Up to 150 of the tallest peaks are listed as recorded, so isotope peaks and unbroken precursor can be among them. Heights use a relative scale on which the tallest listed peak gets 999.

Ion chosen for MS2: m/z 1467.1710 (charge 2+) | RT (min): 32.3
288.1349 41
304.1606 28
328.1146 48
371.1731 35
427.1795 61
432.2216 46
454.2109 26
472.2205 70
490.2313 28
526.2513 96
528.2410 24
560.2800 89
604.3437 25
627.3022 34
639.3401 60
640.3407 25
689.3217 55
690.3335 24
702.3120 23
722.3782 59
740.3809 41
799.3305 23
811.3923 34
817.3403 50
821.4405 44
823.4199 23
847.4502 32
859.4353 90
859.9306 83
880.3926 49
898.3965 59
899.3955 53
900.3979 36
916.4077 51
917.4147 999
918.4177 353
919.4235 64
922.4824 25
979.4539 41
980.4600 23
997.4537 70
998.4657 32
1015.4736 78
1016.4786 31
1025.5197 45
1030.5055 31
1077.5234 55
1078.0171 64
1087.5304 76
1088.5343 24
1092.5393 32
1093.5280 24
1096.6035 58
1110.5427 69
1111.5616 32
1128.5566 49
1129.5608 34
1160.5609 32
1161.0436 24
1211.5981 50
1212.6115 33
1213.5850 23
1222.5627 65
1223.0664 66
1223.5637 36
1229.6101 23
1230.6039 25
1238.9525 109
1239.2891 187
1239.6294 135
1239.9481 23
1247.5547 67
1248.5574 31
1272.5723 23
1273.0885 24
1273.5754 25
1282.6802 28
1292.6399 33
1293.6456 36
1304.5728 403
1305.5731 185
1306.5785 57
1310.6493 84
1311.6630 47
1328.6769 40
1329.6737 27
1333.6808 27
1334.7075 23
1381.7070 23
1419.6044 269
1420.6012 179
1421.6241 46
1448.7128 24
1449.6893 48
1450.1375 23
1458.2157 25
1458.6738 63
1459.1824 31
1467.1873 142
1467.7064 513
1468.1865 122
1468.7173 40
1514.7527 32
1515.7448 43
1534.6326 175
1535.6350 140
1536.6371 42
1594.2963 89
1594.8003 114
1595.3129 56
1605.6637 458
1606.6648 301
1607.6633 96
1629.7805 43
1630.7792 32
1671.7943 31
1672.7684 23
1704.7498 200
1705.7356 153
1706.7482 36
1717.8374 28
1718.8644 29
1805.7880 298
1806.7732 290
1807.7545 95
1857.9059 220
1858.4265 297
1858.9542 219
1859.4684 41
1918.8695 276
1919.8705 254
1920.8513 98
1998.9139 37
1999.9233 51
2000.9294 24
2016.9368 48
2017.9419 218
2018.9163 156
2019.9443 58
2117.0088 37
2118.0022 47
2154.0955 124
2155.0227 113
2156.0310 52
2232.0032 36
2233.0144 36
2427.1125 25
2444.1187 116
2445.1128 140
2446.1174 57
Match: WTTTPDDVVLTVADN(+0.98)GC(+57.02)GIPMEQQER (confidence 98%)
PTMs: deamidation on N15 and carbamidomethylation on C17; Molecular formula: C123H193N33O46S2; Precursor error: +1.9 ppm; Backbone bonds with an ion: 20 of 25; Source protein: histidine kinase (asgA, Q1D8Y4); Residues: 305-330; Measured neutral mass: 2932.327 Da; Stretches of unproven order: W1-T2, P5-D6, P20-M21, E25-R26
Peak assignments:
m/z 304.16: y2 +ER
m/z 432.22: y3 +Q
m/z 560.28: y4 +Q
m/z 689.32: y5 +E
m/z 917.41: y7 +PM
m/z 1030.51: y8 +I
m/z 1087.53: y9 +G
m/z 1247.55: y10 +C(+57.02)
m/z 1304.57: y11 +G
m/z 1419.60: y12 +N(+0.98)
m/z 1534.63: y13 +D
m/z 1605.66: y14 +A
m/z 1704.75: y15 +V
m/z 1805.79: y16 +T
m/z 1918.87: y17 +L
m/z 2017.94: y18 +V
m/z 2117.01: y19 +V
m/z 2444.12: y22 +PDD
m/z 1222.56: y22²⁺
m/z 288.13: b2 +WT
m/z 490.23: b4 +TT
m/z 702.31: b6 +PD
m/z 817.34: b7 +D
m/z 916.41: b8 +V
m/z 1015.47: b9 +V
m/z 1128.56: b10 +L
m/z 1229.61: b11 +T
m/z 1328.68: b12 +V
m/z 1514.75: b14 +AD
m/z 1629.78: b15 +N(+0.98)
m/z 2016.94: b19
m/z 371.17: b3-H2O
m/z 472.22: b4-H2O
m/z 799.33: b7-H2O
m/z 898.40: b8-H2O
m/z 1110.54: b10-H2O
m/z 1211.60: b11-H2O
m/z 1381.71: b13-H2O
m/z 1998.91: b19-H2O
m/z 328.11: internal-PDD
m/z 526.25: internal-PDDVV
m/z 639.34: internal-PDDVVL
m/z 640.34: internal-PDDVVL 13C
m/z 899.40: b8-H2O 13C
m/z 900.40: b8-H2O 13C2
m/z 918.42: y7 13C
m/z 919.42: y7 13C2
m/z 1016.48: b9 13C
m/z 1088.53: y9 13C
m/z 1129.56: b10 13C
m/z 1212.61: b11-H2O 13C
m/z 1223.07: y22²⁺ 13C
m/z 1223.56: y22²⁺ 13C2
m/z 1230.60: b11 13C
m/z 1248.56: y10 13C
m/z 1305.57: y11 13C
m/z 1306.58: y11 13C2
m/z 1329.67: b12 13C
m/z 1420.60: y12 13C
m/z 1515.74: b14 13C
m/z 1535.64: y13 13C
m/z 1536.64: y13 13C2
m/z 1606.66: y14 13C
m/z 1607.66: y14 13C2
m/z 1630.78: b15 13C
m/z 1919.87: y17 13C
m/z 1999.92: b19-H2O 13C
m/z 2000.93: b19-H2O 13C2
m/z 2118.00: y19 13C
m/z 2445.11: y22 13C
m/z 2446.12: y22 13C2

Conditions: Derived from Myxococcus xanthus DK 1622. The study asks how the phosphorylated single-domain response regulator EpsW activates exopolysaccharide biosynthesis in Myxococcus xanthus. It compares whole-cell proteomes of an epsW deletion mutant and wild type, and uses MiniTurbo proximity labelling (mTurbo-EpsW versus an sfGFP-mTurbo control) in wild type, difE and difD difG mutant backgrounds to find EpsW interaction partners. Recorded for this sample: strain: DK1622 background; material: cells. Protease: trypsin. MS instrument: Orbitrap Exploris 480 | fragmentation: HCD.